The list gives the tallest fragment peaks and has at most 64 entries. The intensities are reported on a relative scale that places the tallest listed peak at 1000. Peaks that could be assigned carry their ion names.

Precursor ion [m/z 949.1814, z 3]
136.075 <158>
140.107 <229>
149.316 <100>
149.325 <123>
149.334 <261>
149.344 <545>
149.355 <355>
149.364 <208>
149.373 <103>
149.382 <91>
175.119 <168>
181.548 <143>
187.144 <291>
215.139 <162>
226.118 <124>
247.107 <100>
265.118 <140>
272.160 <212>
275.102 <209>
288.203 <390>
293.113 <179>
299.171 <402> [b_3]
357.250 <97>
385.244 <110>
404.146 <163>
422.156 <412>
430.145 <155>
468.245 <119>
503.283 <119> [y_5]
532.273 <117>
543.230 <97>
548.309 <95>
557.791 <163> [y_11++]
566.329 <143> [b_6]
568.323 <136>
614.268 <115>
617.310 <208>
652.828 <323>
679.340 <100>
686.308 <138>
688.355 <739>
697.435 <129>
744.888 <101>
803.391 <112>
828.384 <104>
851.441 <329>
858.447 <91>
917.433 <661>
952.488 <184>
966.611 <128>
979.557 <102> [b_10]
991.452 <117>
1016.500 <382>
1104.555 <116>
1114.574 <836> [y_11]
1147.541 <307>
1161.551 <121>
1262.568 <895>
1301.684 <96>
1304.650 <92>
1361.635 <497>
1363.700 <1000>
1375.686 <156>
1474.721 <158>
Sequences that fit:
1) GGK[Propionyl]PGLTIQAPQLEVSVPSANIEGLEGK [uncertain]
Neutral mass: 2844.522 Da

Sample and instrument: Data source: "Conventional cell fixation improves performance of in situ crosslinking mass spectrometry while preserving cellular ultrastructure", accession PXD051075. Species in the dataset: Escherichia coli and Homo sapiens. Sample details: strain: A549; material: cells; treatment: no fixation; dose: 1 mM labeling reagent; time: 30 min labeling; medium: Ham's F-12K with 10% FBS. Protease for the digest: trypsin. Note that the data were acquired on Orbitrap Eclipse with HCD fragmentation.